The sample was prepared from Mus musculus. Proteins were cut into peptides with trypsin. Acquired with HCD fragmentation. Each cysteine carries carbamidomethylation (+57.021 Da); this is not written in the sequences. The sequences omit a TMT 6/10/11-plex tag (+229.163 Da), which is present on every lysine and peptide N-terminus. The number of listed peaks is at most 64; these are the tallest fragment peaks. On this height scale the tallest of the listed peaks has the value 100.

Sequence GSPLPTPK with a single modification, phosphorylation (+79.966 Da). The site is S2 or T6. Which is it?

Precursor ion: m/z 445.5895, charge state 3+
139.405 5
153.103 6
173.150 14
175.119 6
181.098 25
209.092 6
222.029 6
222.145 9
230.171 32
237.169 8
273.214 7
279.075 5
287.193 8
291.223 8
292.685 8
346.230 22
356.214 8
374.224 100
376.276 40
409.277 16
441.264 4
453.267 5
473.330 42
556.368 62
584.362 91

With the modification on T6 there is a fit to b2 at 374.224 and b4 at 584.362; with it on S2 there is not. Site assignment: T6 (GSPLPT[Phospho]PK).

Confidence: near certain
Peak assignments: 230.171 whole tag | 237.169 y2++ | 279.075 internal-PT[Phospho] | 287.193 b1 | 346.230 a2 | 356.214 b2-H2O | 374.224 b2 | 376.276 y1 | 453.267 b3-H2O | 473.330 y2 | 556.368 y3-H3PO4 | 584.362 b4